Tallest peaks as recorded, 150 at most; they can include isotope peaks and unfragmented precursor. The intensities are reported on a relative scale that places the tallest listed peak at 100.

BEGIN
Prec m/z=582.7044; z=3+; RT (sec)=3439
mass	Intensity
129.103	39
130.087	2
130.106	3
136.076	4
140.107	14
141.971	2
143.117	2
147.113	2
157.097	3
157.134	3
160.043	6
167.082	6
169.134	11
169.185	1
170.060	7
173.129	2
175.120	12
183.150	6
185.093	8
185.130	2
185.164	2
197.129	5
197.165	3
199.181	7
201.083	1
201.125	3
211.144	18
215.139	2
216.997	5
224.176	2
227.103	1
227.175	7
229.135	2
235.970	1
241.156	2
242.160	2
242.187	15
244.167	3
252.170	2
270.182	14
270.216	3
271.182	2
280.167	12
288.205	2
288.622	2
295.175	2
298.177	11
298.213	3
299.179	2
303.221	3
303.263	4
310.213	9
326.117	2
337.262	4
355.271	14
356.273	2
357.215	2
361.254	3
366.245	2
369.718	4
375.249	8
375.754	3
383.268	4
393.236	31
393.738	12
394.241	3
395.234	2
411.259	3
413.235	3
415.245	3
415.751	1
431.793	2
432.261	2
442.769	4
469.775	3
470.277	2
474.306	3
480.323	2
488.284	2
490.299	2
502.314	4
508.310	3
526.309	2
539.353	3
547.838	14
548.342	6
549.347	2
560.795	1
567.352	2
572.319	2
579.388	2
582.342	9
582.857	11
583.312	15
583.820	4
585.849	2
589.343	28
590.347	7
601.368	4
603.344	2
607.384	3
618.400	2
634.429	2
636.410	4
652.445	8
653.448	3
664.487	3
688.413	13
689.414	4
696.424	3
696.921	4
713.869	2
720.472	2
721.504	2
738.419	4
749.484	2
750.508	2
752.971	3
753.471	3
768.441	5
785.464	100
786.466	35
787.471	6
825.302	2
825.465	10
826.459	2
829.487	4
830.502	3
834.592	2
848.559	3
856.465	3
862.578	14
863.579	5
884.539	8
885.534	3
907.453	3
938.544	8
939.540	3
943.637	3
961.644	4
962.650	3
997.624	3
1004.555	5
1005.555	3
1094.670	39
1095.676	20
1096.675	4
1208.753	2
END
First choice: LKLPSIPLVPVSAQKR - 99%
Modifications: none | Monoisotopic mass: 1745.0927 Da | Mass error: -0.8 ppm | Matched intensity: 65% | Backbone bonds with an ion: 11 of 15 | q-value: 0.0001 | From protein: Mitochondrial import receptor subunit TOM34 (TOMM34, Q15785) | Neutral mass: 1745.091 Da
Explained peaks: 175.120 is y1; 502.314 is y4; 589.343 is y5; 295.175 is y5^2; 688.413 is y6; 785.464 is y7; 393.236 is y7^2; 884.539 is y8; 442.769 is y8^2; 997.624 is y9; 1094.670 is y10; 547.838 is y10^2; 696.424 is y13^2; 752.971 is y14^2; 242.187 is b2; 355.271 is b3; 539.353 is b5; 270.182 is b5^2; 652.445 is b6; 375.249 is b7^2; 862.578 is b8; 431.793 is b8^2; 961.644 is b9; 579.388 is b11^2; 572.319 is y5-NH3; 768.441 is y7-NH3; 224.176 is b2-H2O; 337.262 is b3-H2O; 169.134 is b3-H2O^2; 634.429 is b6-H2O; 366.245 is b7-H2O^2; 943.637 is b9-H2O; 157.097 is int PS-CO; 167.082 is int PS-H2O; 173.129 is int SI-CO; 183.150 is int LP-CO; 185.093 is int PS; 197.129 is int VP; 201.125 is int SI; 211.144 is int LP; 280.167 is int LPS-H2O; 298.177 is int LPS; 310.213 is int PLV; 411.259 is int LPSI; 508.310 is int PSIPL; 607.384 is int PSIPLV; 299.179 is int LPS+i; 356.273 is b3+i; 375.754 is b7^2+i; 393.738 is y7^2+i; 394.241 is y7^2+2i; 548.342 is y10^2+i; 590.347 is y5+i; 653.448 is b6+i; 689.414 is y6+i; 696.921 is y13^2+i; 753.471 is y14^2+i; 786.466 is y7+i; 787.471 is y7+2i; 863.579 is b8+i; 962.650 is b9+i; 1095.676 is y10+i; 1096.675 is y10+2i

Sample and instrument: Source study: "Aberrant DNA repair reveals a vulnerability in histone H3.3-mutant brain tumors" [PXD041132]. Taxonomy: Homo sapiens. Sample conditions: strain: U2OS; material: cells (histone gel bands from total extract). Proteins were cut into peptides with trypsin. These are HCD spectra acquired on Q Exactive HF.